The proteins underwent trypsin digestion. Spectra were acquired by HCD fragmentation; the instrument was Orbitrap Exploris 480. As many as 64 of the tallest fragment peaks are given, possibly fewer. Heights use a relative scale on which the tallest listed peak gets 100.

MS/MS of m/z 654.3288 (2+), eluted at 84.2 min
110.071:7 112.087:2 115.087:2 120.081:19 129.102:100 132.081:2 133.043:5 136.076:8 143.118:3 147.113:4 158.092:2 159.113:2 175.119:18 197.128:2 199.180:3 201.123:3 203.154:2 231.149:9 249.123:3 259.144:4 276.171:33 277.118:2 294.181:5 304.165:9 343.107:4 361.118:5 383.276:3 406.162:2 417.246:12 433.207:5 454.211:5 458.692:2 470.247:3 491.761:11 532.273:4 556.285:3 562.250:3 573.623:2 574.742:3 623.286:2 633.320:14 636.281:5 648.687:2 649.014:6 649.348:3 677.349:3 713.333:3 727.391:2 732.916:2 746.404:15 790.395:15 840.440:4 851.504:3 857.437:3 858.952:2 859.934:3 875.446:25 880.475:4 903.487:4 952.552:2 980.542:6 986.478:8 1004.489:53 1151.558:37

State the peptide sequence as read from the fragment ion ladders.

Converting the precursor at m/z 654.3288 (2+) to neutral mass gives 1306.643 Da.

y ladder, starting at 19.018 for water plus a proton, read from the C-terminus:
y1 175.119: +156.101 = R
y3 417.246: +242.127 = a gap that fits E + L/I, or K + N (order open)
y4 532.273: +115.027 = D
y5 633.320: +101.047 = T
y6 746.404: +113.084 = L/I
y7 875.446: +129.042 = E
y9 1151.558: +276.112 = a gap that fits E + F (order open)
Last y ion to MH+: 156.09 = V with the terminal +57.02

b ions: N-terminus first, starting mass one proton (1.007):
b2 304.165: +303.158 = a gap that fits F + R (order open)
b3 433.207: +129.042 = E
b4 562.250: +129.043 = E
b 1004.489: +442.239 = a gap, left open
What is left from the last b ion to MH+ less water: 285.15 = a gap that fits E + R, or V + W (order open)

Between the cleavages of b 304.165 and y 1151.558, by the precursor mass: 147.07 = F
Between the cleavages of b 1004.489 and y 417.246, by the precursor mass: 113.08 = L/I
Between the cleavages of b 1004.489 and y 175.119, by the precursor mass: 129.05 = E

The matched sequence, [Carbamidomethyl]-VFEELTDIER, has a theoretical mass of 1306.640 Da. The ladders do not distinguish L from I.

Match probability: 85%
Matched peaks:
129.102 → a1
1004.489 → b8
1151.558 → y9
276.171 → a2
875.446 → y7
120.081 → Imm-F
175.119 → y1
746.404 → y6
633.320 → y5
417.246 → y3
304.165 → b2
986.478 → b8-H2O
433.207 → b3
532.273 → y4
857.437 → y7-H2O
249.123 → internal FE-CO
562.250 → b4
406.162 → internal FEE
277.118 → internal FE
112.087 → Imm-R-NH3
158.092 → y1-NH3